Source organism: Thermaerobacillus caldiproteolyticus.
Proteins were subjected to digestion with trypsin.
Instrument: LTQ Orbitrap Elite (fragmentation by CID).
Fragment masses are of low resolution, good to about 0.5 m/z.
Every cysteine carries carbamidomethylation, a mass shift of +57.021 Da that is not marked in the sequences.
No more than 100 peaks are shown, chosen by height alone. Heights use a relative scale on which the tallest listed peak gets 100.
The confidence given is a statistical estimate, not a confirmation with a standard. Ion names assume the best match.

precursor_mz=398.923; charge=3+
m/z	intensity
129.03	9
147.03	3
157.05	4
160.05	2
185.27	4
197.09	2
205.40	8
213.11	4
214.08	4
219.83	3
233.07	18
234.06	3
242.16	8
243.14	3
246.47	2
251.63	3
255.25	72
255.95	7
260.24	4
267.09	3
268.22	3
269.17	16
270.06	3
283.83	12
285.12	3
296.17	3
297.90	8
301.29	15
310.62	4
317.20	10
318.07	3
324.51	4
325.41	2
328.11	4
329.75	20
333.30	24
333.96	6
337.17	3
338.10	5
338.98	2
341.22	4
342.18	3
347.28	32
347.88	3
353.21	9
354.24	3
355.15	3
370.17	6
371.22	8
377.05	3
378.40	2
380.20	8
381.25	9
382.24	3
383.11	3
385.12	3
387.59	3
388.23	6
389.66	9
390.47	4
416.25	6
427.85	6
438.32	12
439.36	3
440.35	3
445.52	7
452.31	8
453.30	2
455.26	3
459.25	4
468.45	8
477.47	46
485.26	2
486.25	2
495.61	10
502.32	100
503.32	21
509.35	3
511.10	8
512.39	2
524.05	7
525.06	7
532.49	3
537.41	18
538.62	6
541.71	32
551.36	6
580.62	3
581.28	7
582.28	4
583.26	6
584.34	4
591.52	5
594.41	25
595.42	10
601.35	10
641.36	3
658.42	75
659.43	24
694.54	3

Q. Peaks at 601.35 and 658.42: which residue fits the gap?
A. The interval measures 57.07 and matches glycine (G), residue mass 57.02.

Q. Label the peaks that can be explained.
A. y2 +IK at 260.24, y3 +Q at 388.23, y4 +N at 502.32, y5 +V at 601.35, y5(2+) at 301.29, y6 +G at 658.42, y6(2+) at 329.75, y9(2+) +VPV at 477.47, y10(2+) +K at 541.71, b2 +IK at 242.16, b3 +V at 341.22, b4 +P at 438.32, b5 +V at 537.41, b5(2+) at 269.17, b6 +G at 594.41, b6(2+) at 297.90, b7(2+) +V at 347.28, y1-H2O at 129.03, b4+i at 439.36, y4+i at 503.32, b6+i at 595.42, y6+i at 659.43

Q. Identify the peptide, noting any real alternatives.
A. IKVPVGVNQIK
Confidence in the match: very high, 99%

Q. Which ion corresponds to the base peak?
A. It is y4 at m/z 502.32: the last 4 residues (NQIK), charge 1+.

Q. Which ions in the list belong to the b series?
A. b2, b3, b4, b5, b6 and b7.

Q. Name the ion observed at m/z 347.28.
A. At m/z 347.28 the ion is b7(2+), which denotes the first 7 residues (IKVPVGV), charge 2+.